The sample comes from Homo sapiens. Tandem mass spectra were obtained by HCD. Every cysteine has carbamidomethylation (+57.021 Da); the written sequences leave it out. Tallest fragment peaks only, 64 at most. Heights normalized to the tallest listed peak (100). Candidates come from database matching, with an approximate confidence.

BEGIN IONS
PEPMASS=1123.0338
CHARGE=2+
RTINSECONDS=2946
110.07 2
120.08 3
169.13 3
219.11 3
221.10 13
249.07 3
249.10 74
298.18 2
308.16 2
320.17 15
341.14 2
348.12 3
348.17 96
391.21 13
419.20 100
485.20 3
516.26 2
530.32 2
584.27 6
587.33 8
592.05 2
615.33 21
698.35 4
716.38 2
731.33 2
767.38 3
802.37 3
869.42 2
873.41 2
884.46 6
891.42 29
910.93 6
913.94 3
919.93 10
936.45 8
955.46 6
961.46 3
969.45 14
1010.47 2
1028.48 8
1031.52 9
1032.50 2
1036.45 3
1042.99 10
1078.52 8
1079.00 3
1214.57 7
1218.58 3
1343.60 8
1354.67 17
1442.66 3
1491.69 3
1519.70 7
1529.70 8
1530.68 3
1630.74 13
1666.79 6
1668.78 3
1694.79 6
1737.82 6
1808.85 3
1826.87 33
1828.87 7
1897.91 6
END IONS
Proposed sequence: (pyro)-QHVAPVTSVEWHPQDSGVFAA
Match confidence: confident
Formula: C102H145N27O31; Monoisotopic mass: 2244.0600 Da; Taxon: Homo sapiens
Peak annotations:
110.07 → immonium H
120.08 → immonium F
219.11 → int(FA)
221.10 → a2
249.10 → b2
298.18 → int(PVT)
308.16 → y3
320.17 → a3
341.14 → int(PQD)
348.17 → b3
391.21 → a4
419.20 → b4
485.20 → int(PQDSG)
516.26 → b5
584.27 → int(PQDSGV)
587.33 → a6
615.33 → b6
716.38 → b7
873.41 → y9-18
884.46 → b9-18
891.42 → y9
910.93 → b17-18^2+
913.94 → y17^2+
919.93 → b17^2+
969.45 → b18^2+
1010.47 → y10-18
1028.48 → y10
1031.52 → b10
1042.99 → b19^2+
1078.52 → b20^2+
1214.57 → y11
1343.60 → y12
1354.67 → b12
1442.66 → y13
1529.70 → y14
1630.74 → y15
1666.79 → a15
1694.79 → b15
1808.85 → y17-18
1826.87 → y17
1897.91 → y18